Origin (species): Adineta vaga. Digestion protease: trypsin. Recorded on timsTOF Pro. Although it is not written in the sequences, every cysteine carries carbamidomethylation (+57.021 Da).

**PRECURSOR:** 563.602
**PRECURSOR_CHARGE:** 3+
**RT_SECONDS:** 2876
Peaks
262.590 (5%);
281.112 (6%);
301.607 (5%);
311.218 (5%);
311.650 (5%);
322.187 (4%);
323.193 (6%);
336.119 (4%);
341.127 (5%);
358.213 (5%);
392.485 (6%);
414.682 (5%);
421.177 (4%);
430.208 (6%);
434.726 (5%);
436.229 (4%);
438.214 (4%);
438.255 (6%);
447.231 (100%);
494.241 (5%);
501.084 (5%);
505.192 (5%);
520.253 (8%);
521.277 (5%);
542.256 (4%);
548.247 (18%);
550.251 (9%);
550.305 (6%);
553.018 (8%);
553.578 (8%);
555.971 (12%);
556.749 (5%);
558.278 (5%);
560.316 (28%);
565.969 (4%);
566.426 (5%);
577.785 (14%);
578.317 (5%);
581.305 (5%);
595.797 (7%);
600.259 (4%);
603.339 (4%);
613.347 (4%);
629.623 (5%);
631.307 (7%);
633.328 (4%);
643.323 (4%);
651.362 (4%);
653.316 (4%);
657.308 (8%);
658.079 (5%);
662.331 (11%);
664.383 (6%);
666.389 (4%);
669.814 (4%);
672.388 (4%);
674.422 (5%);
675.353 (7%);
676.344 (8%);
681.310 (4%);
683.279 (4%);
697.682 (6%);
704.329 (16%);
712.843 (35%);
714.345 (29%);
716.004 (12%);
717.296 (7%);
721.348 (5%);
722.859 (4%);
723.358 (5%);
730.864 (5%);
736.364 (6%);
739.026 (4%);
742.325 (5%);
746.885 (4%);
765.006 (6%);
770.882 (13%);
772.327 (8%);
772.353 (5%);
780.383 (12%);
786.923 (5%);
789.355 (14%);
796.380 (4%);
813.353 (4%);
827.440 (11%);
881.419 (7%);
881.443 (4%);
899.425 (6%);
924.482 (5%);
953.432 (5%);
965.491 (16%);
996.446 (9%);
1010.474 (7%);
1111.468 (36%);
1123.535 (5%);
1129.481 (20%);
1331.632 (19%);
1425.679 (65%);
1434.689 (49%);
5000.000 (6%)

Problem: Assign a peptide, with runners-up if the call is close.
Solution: EDIAHLGYDDIGNTR
ID confidence: 99%
Not ruled out: none in contention

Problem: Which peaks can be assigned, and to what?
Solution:
m/z 447.231: y4
m/z 1111.468: b10-H2O
m/z 714.345: y13-NH3^2
m/z 560.316: y5
m/z 1129.481: b10
m/z 1331.632: y12
m/z 548.247: b5-H2O
m/z 780.383: y14^2
m/z 996.446: b9-H2O
m/z 657.308: y12-H2O^2
m/z 881.419: b8-H2O
m/z 430.208: y4-NH3
m/z 736.364: b7
m/z 899.425: b8
m/z 1123.535: y10
m/z 723.358: y13^2 iso1
m/z 953.432: y8
m/z 772.353: y7-H2O
m/z 336.119: GYD internal
m/z 722.859: y13^2
m/z 322.187: IAH internal

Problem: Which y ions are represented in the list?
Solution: y4, y5, y8, y10, y12, y13 and y14.

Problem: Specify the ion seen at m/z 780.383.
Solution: Identity of m/z 780.383: y14^2 - the last 14 residues (DIAHLGYDDIGNTR), charge 2+.